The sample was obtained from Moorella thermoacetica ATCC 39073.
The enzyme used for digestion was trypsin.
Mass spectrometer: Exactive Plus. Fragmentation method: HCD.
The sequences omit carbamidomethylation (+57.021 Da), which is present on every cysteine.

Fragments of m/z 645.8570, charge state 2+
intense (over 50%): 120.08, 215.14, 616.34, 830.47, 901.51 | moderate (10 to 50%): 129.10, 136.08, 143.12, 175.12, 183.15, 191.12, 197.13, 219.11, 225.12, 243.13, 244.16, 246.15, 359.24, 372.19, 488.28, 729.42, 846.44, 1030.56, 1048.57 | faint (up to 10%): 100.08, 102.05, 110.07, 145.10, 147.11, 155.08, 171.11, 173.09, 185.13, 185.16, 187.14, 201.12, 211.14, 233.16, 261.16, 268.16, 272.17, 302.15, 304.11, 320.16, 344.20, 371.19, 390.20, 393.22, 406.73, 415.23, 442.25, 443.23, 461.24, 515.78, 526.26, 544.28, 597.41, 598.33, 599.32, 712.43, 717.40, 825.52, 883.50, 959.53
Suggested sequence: ELFATLQELAR
Match confidence: 99%
Runners-up: none
Mods: none
Intensity explained: 78%
Bonds covered: 9 of 10
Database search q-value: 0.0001
Neutral mass: 1289.699 Da
Order not shown by the fragments: E1-L2
Ion assignments: y1 +R (175.12), y2 +A (246.15), y3 +L (359.24), y4 +E (488.28), y5 +Q (616.34), y6 +L (729.42), y7 +T (830.47), y8 +A (901.51), y9 +F (1048.57), b2 +EL (243.13), b3 +F (390.20), b4 +A (461.24), y5-H2O (598.33), y5-NH3 (599.32), y7-H2O^2 (406.73), y8-H2O (883.50), y8-H2O^2 (442.25), y9-H2O (1030.56), y9-H2O^2 (515.78), b2-H2O (225.12), b3-H2O (372.19), b4-H2O (443.23), b5-H2O (544.28), a1 (102.05), a2 (215.14), internal-AT-CO (145.10), internal-AT-H2O (155.08), internal-AT (173.09), internal-LA (185.13), internal-FA-CO (191.12), internal-FA (219.11), internal-LF-CO (233.16), internal-LF (261.16), internal-FAT-H2O (302.15), internal-FAT (320.16), internal-LQE (371.19), imm(F) (120.08)